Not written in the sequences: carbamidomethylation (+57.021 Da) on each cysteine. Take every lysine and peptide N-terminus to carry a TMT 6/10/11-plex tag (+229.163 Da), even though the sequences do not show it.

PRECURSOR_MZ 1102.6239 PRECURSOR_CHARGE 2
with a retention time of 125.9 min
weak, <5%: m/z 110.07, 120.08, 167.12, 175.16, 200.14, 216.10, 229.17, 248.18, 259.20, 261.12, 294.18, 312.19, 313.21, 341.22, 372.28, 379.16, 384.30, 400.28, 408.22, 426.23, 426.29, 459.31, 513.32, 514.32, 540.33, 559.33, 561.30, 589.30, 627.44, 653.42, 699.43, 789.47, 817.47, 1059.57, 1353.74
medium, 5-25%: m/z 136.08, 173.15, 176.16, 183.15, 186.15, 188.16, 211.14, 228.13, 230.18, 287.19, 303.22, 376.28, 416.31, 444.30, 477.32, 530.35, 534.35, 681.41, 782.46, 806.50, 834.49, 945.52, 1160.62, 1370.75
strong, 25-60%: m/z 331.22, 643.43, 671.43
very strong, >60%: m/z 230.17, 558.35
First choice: TINLYPLTNYTFGTK (prob. 99%)
Modified residues: only the fixed ones | Error: +1.7 ppm | Backbone bonds with an ion: 13 of 14 | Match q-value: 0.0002 | Protein: Cleavage and polyadenylation specificity factor subunit 5 (NUDT21, O43809) | Order not shown by the fragments: P6-L7
Interpreted peaks:
376.28: y1+
477.32: y2+
534.35: y3+
681.41: y4+
782.46: y5+
945.52: y6+
1059.57: y7+
1160.62: y8+
1370.75: y10+
331.22: b1+
444.30: b2+
558.35: b3+
671.43: b4+
834.49: b5+
459.31: y2-H2O+
426.29: b2-H2O+
540.33: b3-H2O+
653.42: b4-H2O+
817.47: b5-NH3+
303.22: a1+
416.31: a2+
530.35: a3+
643.43: a4+
806.50: a5+
183.15: int(PL-CO)
200.14: int(IN-CO)
211.14: int(PL)
216.10: int(TN)
228.13: int(IN)
261.12: int(YP)
294.18: int(PLT-H2O)
312.19: int(PLT)
341.22: int(INL)
379.16: int(TNY)
426.23: int(PLTN)
589.30: int(PLTNY)
120.08: Imm-F
136.08: Imm-Y
230.17: intact tag

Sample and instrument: The sample was obtained from Homo sapiens. Sample conditions: run type: fraction series; material: cells; fraction: 8. Proteins were digested with trypsin. Acquired on Q Exactive HF with HCD.